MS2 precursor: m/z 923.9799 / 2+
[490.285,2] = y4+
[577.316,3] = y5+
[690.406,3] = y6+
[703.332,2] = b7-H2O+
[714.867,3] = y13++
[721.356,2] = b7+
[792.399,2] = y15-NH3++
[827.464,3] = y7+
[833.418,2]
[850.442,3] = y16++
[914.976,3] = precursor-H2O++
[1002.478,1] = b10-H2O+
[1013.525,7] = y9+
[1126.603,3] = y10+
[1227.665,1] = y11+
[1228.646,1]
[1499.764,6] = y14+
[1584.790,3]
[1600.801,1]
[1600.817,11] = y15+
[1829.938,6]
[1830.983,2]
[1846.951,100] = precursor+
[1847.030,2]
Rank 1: FVTASNTLGEHLSELTK - confident
Theoretical neutral mass: 1845.9472 Da | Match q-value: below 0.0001 | Measured neutral mass: 1845.945 Da

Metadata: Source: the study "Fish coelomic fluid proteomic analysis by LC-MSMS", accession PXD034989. Protease for the digest: trypsin. MS/MS acquired on timsTOF Pro.